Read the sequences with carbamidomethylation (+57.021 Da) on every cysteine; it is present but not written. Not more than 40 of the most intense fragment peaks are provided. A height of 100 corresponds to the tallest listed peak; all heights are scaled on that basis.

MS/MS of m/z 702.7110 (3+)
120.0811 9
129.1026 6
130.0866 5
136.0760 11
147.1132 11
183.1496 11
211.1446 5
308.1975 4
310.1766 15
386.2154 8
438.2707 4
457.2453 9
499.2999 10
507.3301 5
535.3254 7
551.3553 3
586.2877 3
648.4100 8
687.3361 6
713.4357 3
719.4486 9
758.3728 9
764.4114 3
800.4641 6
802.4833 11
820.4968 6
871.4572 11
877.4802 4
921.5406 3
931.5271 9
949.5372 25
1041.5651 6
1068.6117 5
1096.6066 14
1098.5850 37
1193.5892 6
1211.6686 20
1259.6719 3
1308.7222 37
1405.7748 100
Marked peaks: 386.22 (y4) | 499.30 (y5) | 713.44 (y7) | 800.46 (y8) | 877.48 (b9) | 1193.59 (b13) | 129.10 (a2)
Possible peptides:
1. VGGPENPLLSGGDLSTIIGPGR 0.90
PTMs: none; Molecular formula: C91H152N26O31; Monoisotopic mass: 2105.1117 Da; Precursor error: -0.2 ppm; Intensity explained: 9%

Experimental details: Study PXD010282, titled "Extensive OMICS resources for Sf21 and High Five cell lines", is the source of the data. Organisms in this study: Spodoptera frugiperda and Trichoplusia ni. Sample conditions: strain: High Five; material: cells; extract: tryptic peptides, high pH reversed-phase prefractionated; method: MaxQuant Andromeda peak list, HCD FTMS. Proteolysis: trypsin. Fragment peaks have been charge-reduced to 1+ wherever their charge could be determined.